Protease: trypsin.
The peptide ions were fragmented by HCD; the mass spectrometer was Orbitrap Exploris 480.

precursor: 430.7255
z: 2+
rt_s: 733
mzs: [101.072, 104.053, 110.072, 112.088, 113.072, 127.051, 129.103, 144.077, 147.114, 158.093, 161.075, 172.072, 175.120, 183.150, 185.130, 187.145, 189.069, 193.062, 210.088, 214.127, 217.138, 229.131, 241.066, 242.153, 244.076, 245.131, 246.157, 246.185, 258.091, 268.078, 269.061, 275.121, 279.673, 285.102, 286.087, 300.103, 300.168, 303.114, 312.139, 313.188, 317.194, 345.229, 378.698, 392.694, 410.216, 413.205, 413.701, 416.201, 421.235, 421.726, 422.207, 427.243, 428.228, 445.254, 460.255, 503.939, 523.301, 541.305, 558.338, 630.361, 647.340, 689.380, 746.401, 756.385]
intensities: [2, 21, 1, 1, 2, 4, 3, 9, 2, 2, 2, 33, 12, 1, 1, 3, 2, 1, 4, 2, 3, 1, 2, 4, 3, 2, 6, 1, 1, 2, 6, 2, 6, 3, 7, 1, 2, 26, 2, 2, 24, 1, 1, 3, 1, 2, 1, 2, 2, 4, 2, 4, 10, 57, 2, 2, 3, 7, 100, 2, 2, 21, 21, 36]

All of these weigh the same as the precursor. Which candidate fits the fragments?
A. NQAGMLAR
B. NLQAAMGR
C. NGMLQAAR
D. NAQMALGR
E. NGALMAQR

NGMLQAAR (C). Matched b and y fragment ions: 3 for A, 2 for B, 11 for C, 3 for D and 4 for E.

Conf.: fairly confident
Not ruled out: GNMLQAAR (doubtful)
Peak labels for the first candidate:
y5 558.338
y4 445.254
b2 172.072
b3 303.114
y3 317.194
immonium M 104.053
y6 689.380
y7 746.401
y1 175.120
y4-NH3 428.228
a2 144.077
b3-NH3 286.087
y2 246.157
y5++ 279.673
y4-H2O 427.243
int LQ 242.153
int ML-CO 217.138
b3-H2O 285.102
y3-NH3 300.168
y1-NH3 158.093
int ML 245.131
int GM-CO 161.075
immonium Q 101.072
a3 275.121
b4 416.201
int LQA 313.188
int GM 189.069
y2-NH3 229.131
immonium R-NH3 112.088